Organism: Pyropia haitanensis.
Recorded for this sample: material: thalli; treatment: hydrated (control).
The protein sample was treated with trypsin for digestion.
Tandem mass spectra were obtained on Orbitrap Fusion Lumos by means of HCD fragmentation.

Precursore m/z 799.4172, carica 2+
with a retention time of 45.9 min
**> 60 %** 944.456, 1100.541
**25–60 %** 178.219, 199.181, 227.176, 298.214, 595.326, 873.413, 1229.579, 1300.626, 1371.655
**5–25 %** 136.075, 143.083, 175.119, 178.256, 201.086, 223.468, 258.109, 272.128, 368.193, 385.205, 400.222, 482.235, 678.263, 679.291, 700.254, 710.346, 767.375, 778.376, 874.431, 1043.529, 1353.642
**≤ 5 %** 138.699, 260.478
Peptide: LLAAEGVAYDIGSYR
Confidence: firm
Formula: C72H112N18O23
Theoretical neutral mass: 1596.8148 Da
Precursor mass error: +3.2 ppm
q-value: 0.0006
Source protein: Uncharacterized protein (I4F81_001410, A0ACC3BLI4)
Location: 393-407
Ion assignments: 136.075 [Y immonium] | 143.083 [AA internal] | 175.119 [y1] | 199.181 [a2] | 201.086 [AE internal] | 227.176 [b2] | 258.109 [AEG internal] | 298.214 [b3] | 482.235 [y4] | 595.326 [y5] | 710.346 [y6] | 873.413 [y7] | 944.456 [y8] | 1043.529 [y9] | 1100.541 [y10] | 1229.579 [y11] | 1300.626 [y12] | 1353.642 [y13-H2O] | 1371.655 [y13]